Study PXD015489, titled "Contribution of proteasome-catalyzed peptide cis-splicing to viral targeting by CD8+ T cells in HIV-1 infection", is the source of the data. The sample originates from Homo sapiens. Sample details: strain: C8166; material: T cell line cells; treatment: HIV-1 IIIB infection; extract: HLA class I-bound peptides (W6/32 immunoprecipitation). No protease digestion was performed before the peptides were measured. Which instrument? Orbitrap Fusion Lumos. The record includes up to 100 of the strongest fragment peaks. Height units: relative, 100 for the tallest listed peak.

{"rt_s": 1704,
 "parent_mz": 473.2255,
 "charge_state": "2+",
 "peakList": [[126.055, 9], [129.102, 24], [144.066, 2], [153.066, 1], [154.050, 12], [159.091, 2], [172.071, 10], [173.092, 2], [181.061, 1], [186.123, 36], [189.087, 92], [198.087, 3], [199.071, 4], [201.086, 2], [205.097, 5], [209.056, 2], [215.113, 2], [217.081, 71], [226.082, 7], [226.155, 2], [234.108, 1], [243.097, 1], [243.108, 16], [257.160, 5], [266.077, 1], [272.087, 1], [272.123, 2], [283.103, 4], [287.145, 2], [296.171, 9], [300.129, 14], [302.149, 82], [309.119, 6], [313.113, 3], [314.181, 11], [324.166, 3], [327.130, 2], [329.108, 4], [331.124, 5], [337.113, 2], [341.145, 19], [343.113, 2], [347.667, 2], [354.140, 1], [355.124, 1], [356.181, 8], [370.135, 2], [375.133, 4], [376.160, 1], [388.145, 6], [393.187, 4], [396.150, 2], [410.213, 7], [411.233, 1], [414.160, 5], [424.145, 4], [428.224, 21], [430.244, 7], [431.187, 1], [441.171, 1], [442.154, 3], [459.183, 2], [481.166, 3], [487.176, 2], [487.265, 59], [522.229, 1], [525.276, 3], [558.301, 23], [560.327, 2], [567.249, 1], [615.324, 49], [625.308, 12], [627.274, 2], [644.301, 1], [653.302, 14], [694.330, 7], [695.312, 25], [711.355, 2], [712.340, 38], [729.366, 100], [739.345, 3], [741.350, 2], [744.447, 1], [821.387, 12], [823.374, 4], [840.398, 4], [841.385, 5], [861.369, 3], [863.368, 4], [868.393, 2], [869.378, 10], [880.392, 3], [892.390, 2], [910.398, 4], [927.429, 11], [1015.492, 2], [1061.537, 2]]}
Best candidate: SENGAGKPW
Match probability: 0.99
Alternatives: none close
Modified residues: none
Calculated mass: 944.4352 Da
Precursor error: +1.3 ppm
Explained intensity: 67%
Bond coverage: 7 of 8
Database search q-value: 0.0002
Protein match: Large subunit GTPase 1 homolog (LSG1, Q9H089)
Protein positions: 629-637
Observed mass: 944.436 Da
Fragment ions: Imm-W at 159.09 | internal NG at 172.07 | internal GK at 186.12 | a2 at 189.09 | b2-H2O at 199.07 | y1 at 205.10 | b2 at 217.08 | internal KP at 226.16 | internal NGA at 243.11 | internal AGK at 257.16 | internal NGAG at 300.13 | y2 at 302.15 | b3-H2O at 313.11 | internal GAGK at 314.18 | b3 at 331.12 | b4-H2O at 370.14 | b4 at 388.15 | y3 at 430.24 | a5 at 431.19 | b5-H2O at 441.17 | b5-NH3 at 442.15 | b5 at 459.18 | y4 at 487.27 | y5 at 558.30 | y6 at 615.32 | b7-NH3 at 627.27 | b7 at 644.30 | y7-NH3 at 712.34 | y7 at 729.37 | b8 at 741.35 | y8-H2O at 840.40 | y8-NH3 at 841.39